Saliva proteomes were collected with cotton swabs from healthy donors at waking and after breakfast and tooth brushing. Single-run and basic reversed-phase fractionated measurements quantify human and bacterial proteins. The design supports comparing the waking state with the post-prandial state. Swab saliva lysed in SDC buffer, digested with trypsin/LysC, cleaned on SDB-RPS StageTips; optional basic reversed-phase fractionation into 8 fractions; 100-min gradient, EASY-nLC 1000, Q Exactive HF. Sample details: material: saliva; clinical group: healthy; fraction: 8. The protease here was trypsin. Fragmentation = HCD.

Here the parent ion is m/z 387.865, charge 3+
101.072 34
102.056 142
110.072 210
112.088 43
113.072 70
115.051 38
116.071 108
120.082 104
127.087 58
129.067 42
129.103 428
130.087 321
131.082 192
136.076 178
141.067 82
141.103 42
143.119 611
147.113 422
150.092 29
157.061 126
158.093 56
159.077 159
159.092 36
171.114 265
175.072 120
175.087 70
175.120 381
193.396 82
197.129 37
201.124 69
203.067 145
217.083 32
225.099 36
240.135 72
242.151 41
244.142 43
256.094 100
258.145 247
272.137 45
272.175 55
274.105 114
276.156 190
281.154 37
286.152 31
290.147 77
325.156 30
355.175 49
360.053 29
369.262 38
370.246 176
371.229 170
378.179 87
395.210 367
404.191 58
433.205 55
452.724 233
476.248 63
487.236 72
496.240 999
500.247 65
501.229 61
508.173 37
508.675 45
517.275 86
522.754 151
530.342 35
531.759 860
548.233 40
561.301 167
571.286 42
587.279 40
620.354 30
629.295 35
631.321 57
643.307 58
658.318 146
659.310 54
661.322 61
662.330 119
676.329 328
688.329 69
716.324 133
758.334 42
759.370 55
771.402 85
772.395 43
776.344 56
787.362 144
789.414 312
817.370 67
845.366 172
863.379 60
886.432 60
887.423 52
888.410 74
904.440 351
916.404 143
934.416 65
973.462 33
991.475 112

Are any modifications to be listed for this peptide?
Yes. To be listed: deamidation on Q8.

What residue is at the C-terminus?
It is lysine (K).

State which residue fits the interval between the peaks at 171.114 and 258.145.
The residue matching the gap of 87.031 is serine (S), residue mass 87.032.

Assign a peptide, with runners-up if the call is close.
1. VASDLDRQ[Deamidated]EK, 99%

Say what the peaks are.
102.06: imm. E, 112.09: imm. R-NH3, 129.10: y1-H2O, 130.09: y1-NH3, 131.08: int. AS-CO, 141.07: int. AS-H2O, 143.12: a2, 147.11: y1, 159.08: int. AS, 171.11: b2, 175.07: int. SD-CO, 203.07: int. SD, 240.14: b3-H2O, 244.14: int. DR-CO, 256.09: int. ASD-H2O, 258.15: b3, 272.14: int. DR, 274.11: int. ASD, 276.16: y2, 281.15: y4^2, 286.15: int. RQ[Deamidated], 395.21: y6^2, 452.72: y7^2, 487.24: y8-H2O^2, 496.24: y8^2, 500.25: int. DLDR, 522.75: y9-H2O^2, 531.76: y9^2, 561.30: y4, 658.32: y5-H2O, 676.33: y5, 771.40: y6-H2O, 789.41: y6, 886.43: b8, 904.44: y7, 973.46: y8-H2O, 991.48: y8

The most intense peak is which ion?
That peak, m/z 496.240, is y8^2: the last 8 residues (SDLDRQEK), charge 2+.